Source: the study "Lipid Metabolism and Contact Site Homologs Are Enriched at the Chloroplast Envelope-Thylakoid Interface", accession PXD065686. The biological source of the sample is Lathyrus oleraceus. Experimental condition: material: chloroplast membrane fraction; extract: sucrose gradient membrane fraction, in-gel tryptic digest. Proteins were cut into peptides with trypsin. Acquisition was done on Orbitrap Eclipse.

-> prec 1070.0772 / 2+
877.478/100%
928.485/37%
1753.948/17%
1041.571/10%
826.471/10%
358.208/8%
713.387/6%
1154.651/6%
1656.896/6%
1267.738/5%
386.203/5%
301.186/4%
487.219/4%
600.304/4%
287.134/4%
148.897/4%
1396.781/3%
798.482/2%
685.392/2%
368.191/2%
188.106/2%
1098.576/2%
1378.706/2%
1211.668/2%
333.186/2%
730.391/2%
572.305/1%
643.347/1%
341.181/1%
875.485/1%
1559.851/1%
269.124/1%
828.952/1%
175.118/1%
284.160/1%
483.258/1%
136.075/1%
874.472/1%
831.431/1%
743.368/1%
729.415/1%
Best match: TGAGVPPYELLLPTSGPGVTGR
Estimated confidence: 99%
Also possible: -
Molecular formula: C96H155N25O30 | Error: +1.3 ppm | Intensity explained: 88% | Bond coverage: 14 of 21 | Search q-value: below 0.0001 | Protein: Lipoxygenase (KIW84_071989, A0A9D4VJQ2) | Location: 904-925 | Neutral mass: 2138.140 Da
Marked peaks:
877.478/100% y17++
928.485/37% y10+
1753.948/17% y17+
1041.571/10% y11+
826.471/10% n/a
358.208/8% a5+
713.387/6% internal-PPYELL
1154.651/6% y12+
1656.896/6% y16+
1267.738/5% y13+
386.203/5% b5+
301.186/4% n/a
487.219/4% internal-PPYE
600.304/4% internal-PPYEL
287.134/4% b4+
148.897/4% n/a
1396.781/3% y14+
798.482/2% n/a
685.392/2% n/a
368.191/2% b5-H2O+
188.106/2% n/a
1098.576/2% b11+
1378.706/2% n/a
1211.668/2% b12+
333.186/2% y3+
730.391/2% y8+
572.305/1% n/a
643.347/1% y7+
341.181/1% n/a
875.485/1% n/a
1559.851/1% y15+
269.124/1% b4-H2O+
828.952/1% y16++
175.118/1% y1+
284.160/1% n/a
483.258/1% b6+
136.075/1% Imm-Y
874.472/1% n/a
831.431/1% y9+
743.368/1% b8+
729.415/1% internal-PYELLL